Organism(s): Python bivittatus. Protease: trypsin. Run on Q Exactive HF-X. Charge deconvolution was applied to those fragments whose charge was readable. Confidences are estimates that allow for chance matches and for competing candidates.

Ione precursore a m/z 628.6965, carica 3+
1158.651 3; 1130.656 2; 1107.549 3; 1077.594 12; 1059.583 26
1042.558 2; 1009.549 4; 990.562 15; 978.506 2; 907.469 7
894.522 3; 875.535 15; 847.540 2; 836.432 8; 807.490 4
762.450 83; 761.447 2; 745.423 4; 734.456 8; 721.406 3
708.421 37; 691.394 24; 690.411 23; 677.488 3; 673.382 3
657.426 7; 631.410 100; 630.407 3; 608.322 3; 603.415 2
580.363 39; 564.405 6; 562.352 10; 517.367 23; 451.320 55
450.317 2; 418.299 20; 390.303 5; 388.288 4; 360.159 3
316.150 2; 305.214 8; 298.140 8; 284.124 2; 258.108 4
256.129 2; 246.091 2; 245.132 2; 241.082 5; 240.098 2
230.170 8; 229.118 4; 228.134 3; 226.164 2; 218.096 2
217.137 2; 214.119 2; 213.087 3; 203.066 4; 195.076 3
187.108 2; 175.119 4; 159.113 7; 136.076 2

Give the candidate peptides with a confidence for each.
[TMTpro]-LVNMLDSVQEK[TMTpro] (confident)

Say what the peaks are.
159.113  int SV-CO
187.108  int SV
203.066  int DS
214.119  int VN
217.137  int ML-CO
218.096  int NM-CO
226.164  y(1)^2+
228.134  int VQ
229.118  int LD
240.098  int QE-H2O
245.132  int ML
246.091  int NM
258.108  int QE
298.140  int LDS-H2O
305.214  tag ion
316.150  int LDS
360.159  int MLD
390.303  a(1)
418.299  b(1)
451.320  y(1)
517.367  b(2)
562.352  y(2)-H2O
580.363  y(2)
603.415  a(3)
631.410  b(3)
690.411  y(3)-H2O
691.394  y(3)-NH3
708.421  y(3)
734.456  a(4)
745.423  b(4)-NH3
762.450  b(4)
807.490  y(4)
847.540  a(5)
875.535  b(5)
894.522  y(5)
990.562  b(6)
1009.549  y(6)
1059.583  b(7)-H2O
1077.594  b(7)
1158.651  b(8)-H2O